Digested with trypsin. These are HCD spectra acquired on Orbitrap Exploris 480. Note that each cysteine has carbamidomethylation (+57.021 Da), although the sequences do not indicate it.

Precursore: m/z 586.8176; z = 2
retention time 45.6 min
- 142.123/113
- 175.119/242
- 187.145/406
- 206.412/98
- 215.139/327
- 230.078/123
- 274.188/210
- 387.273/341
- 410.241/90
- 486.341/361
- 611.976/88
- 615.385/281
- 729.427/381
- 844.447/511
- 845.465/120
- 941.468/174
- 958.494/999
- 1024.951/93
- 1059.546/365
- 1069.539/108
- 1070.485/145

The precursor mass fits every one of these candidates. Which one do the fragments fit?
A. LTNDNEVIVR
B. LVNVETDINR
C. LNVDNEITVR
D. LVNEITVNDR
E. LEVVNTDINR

LTNDNEVIVR, choice A.

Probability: 99%
Interpreted peaks:
mz,ion
175.119,y1 +R
274.188,y2 +V
387.273,y3 +I
486.341,y4 +V
615.385,y5 +E
729.427,y6 +N
844.447,y7 +D
958.494,y8 +N
1059.546,y9 +T
215.139,b2 +LT
941.468,y8-NH3
187.145,a2
230.078,internal-ND